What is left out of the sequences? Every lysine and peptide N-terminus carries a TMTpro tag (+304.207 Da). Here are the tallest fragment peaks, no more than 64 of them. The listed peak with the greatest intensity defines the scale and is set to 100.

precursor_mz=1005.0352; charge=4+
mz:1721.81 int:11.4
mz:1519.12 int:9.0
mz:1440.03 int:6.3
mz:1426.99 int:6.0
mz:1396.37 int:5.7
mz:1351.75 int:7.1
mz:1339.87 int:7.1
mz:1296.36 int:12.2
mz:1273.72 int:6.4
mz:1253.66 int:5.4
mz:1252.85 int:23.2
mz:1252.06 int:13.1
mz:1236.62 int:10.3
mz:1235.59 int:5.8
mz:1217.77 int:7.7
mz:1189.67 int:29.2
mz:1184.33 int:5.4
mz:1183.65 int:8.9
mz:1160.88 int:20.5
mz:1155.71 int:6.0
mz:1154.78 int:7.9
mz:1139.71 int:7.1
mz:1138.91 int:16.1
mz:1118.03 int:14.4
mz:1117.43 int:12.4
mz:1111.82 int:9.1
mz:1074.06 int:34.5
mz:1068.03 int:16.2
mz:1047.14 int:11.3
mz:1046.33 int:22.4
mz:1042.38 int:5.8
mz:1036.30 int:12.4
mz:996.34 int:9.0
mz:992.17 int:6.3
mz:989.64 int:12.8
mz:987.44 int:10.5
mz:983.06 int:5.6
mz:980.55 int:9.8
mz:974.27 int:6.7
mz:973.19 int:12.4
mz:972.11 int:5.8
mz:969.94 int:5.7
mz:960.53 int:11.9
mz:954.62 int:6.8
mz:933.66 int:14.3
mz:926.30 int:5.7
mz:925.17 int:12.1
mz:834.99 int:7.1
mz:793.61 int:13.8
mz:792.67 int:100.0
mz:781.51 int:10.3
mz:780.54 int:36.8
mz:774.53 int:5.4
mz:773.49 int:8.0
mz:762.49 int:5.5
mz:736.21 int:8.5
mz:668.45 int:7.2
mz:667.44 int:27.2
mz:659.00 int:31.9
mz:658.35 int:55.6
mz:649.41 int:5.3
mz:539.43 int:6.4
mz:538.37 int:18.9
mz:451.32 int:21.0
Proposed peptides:
1) TGQEYKPGNPPAEIGQN[+0.9840]ISSNSSASILESK | 0.40
2) TGQEYKPGNPPAEIGQ[+0.9840]NISSNSSASILESK | 0.30
3) TGQEYKPGN[+0.9840]PPAEIGQNISSNSSASILESK | 0.10
4) TGQEYKPGNPPAEIGQNISSN[+0.9840]SSASILESK | 0.05
The site of the modification is ambiguous.
Species: Homo sapiens; Observed mass: 4016.112 Da
Ions assigned for the leading candidate:
mz:1721.81 int:11.4 none
mz:1519.12 int:9.0 b24(2+)
mz:1440.03 int:6.3 none
mz:1426.99 int:6.0 none
mz:1396.37 int:5.7 none
mz:1351.75 int:7.1 y24(2+)
mz:1339.87 int:7.1 none
mz:1296.36 int:12.2 b19(2+)
mz:1273.72 int:6.4 none
mz:1253.66 int:5.4 none
mz:1252.85 int:23.2 b18(2+)
mz:1252.06 int:13.1 none
mz:1236.62 int:10.3 none
mz:1235.59 int:5.8 none
mz:1217.77 int:7.7 y21(2+)
mz:1189.67 int:29.2 none
mz:1184.33 int:5.4 none
mz:1183.65 int:8.9 none
mz:1160.88 int:20.5 none
mz:1155.71 int:6.0 none
mz:1154.78 int:7.9 none
mz:1139.71 int:7.1 none
mz:1138.91 int:16.1 b16(2+)
mz:1118.03 int:14.4 none
mz:1117.43 int:12.4 none
mz:1111.82 int:9.1 y19-H2O(2+)
mz:1074.06 int:34.5 none
mz:1068.03 int:16.2 none
mz:1047.14 int:11.3 none
mz:1046.33 int:22.4 b14(2+)
mz:1042.38 int:5.8 none
mz:1036.30 int:12.4 none
mz:996.34 int:9.0 none
mz:992.17 int:6.3 none
mz:989.64 int:12.8 b13(2+)
mz:987.44 int:10.5 none
mz:983.06 int:5.6 none
mz:980.55 int:9.8 y6
mz:974.27 int:6.7 none
mz:973.19 int:12.4 none
mz:972.11 int:5.8 none
mz:969.94 int:5.7 none
mz:960.53 int:11.9 none
mz:954.62 int:6.8 none
mz:933.66 int:14.3 none
mz:926.30 int:5.7 none
mz:925.17 int:12.1 b12(2+)
mz:834.99 int:7.1 none
mz:793.61 int:13.8 none
mz:792.67 int:100.0 b9(2+)
mz:781.51 int:10.3 y4 M+1
mz:780.54 int:36.8 y4
mz:774.53 int:5.4 none
mz:773.49 int:8.0 none
mz:762.49 int:5.5 y4-H2O
mz:736.21 int:8.5 none
mz:668.45 int:7.2 y3 M+1
mz:667.44 int:27.2 y3
mz:659.00 int:31.9 none
mz:658.35 int:55.6 b6(2+)
mz:649.41 int:5.3 y3-H2O
mz:539.43 int:6.4 y2 M+1
mz:538.37 int:18.9 y2
mz:451.32 int:21.0 y1

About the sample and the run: Species sampled: Homo sapiens. The sample: strain: HEK293T; material: cultured cells; extract: AHA-labelled newly synthesized proteins, streptavidin enrichment. The enzyme used for digestion was trypsin. Acquisition details: instrument Orbitrap Fusion Lumos, fragmentation CID. Fragment masses are of low resolution, good to about 0.5 m/z.